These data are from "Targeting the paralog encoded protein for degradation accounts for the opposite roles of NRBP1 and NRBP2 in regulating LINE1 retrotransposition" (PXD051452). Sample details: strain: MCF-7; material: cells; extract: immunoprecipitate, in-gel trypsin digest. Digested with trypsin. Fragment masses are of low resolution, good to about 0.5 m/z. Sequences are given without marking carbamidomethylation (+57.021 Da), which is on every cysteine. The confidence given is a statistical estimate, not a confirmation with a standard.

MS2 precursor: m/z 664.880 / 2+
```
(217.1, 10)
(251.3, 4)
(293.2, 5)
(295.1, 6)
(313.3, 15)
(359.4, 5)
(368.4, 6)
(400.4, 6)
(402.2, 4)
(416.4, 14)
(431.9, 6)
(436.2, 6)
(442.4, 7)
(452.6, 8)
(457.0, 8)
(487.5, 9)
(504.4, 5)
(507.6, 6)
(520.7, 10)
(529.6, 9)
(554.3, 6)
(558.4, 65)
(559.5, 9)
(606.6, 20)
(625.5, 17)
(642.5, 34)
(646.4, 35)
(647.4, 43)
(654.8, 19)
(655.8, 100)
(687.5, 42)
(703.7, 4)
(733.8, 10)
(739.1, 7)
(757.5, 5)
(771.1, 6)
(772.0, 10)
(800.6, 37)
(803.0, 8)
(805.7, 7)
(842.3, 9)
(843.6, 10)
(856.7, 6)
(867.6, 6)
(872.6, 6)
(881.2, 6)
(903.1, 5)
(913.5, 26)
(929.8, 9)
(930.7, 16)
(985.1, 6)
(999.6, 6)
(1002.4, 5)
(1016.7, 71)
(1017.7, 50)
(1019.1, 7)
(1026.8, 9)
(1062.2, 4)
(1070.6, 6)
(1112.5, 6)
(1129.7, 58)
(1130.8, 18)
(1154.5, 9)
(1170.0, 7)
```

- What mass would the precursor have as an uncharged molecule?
  By the relation M = (m/z − 1.00728) × 2, M is 1327.745 Da.

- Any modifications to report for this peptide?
  No.

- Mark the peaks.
  y3 +LQR 416.4 | y4 +A 487.5 | y5 +A 558.4 | y6 +E 687.5 | y7 +L 800.6 | y9 +SE 1016.7 | y10 +L 1129.7 | b3 +AKL 313.3 | b4 +S 400.4 | b5 +E 529.6 | b6 +L 642.5 | b9 +EAA 913.5 | b10 +L 1026.8 | y9-NH3 999.6 | b6-NH3 625.5 | precursor-H2O 2+ 655.8 | y5 isotope 559.5 | y9 isotope 1017.7 | y10 isotope 1130.8

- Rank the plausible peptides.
  AKLSELEAALQR (99%)

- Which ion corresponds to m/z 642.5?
  Identity of m/z 642.5: b6 - the first 6 residues (AKLSEL), charge 1+.

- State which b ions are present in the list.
  b3, b4, b5, b6, b9 and b10.

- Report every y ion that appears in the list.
  y3, y4, y5, y6, y7, y9 and y10.

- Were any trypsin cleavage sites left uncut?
  1 in total, after K2.